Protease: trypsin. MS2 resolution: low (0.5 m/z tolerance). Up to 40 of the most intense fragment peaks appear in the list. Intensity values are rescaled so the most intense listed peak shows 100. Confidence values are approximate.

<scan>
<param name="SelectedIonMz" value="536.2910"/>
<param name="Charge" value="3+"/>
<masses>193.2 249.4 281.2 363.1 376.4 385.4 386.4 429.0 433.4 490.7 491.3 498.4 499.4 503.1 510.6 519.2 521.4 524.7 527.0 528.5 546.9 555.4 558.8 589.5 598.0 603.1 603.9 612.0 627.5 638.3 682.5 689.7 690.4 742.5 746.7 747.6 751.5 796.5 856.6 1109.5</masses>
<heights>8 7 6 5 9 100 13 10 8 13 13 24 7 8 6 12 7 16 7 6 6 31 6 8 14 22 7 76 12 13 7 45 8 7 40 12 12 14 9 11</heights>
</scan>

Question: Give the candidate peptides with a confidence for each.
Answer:
* KSFQFLNDEIPIR [99%]

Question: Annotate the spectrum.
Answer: 193.2 y3^2 | 376.4 b6^2 | 385.4 y3 | 386.4 y3 iso1 | 429.0 y7^2 | 433.4 b7^2 | 490.7 b8^2 | 491.3 b4 | 498.4 y4 | 499.4 y4 iso1 | 555.4 b9^2 | 558.8 y9^2 | 603.1 b10-H2O^2 | 612.0 b10^2 | 627.5 y5 | 638.3 b5 | 742.5 y6 | 751.5 b6 | 856.6 y7 | 1109.5 b9

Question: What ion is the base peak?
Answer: m/z 385.4 is due to y3, that is, the last 3 residues (PIR), charge 1+.

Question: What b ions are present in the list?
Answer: b4, b5, b6, b7, b8, b9 and b10.

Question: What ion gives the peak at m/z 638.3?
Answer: It is b5 at m/z 638.3: the first 5 residues (KSFQF), charge 1+.

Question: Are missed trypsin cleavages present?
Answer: Count: 1. Location: after K1.